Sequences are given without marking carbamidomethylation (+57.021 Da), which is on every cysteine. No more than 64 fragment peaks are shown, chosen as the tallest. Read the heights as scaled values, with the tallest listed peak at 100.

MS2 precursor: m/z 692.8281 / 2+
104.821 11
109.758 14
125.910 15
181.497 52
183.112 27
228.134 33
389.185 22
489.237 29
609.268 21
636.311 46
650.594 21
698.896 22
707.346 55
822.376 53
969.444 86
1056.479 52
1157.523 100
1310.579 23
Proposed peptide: LNTSFDAFQADR
Estimated confidence: almost certain
Elemental formula: C60H89N17O21 | Calculated monoisotopic mass: 1383.6419 Da | Share of listed intensity explained: 67% | Backbone bonds with an ion: 7 of 11 | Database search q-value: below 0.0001 | Species: Toxoplasma gondii | Precursor neutral mass: 1383.642 Da | Order taken from the database: L1-N2, Q9-R12
Marked peaks: b2 at 228.134 | y4 at 489.237 | y5 at 636.311 | y6 at 707.346 | y7 at 822.376 | y8 at 969.444 | y9 at 1056.479 | y10 at 1157.523

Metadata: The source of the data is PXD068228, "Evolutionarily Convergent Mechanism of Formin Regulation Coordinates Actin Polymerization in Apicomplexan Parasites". Species sampled: Toxoplasma gondii ME49. The sample: strain: ME49; extract: in-gel tryptic digest. The enzyme used for digestion was trypsin. The data come from Orbitrap Eclipse.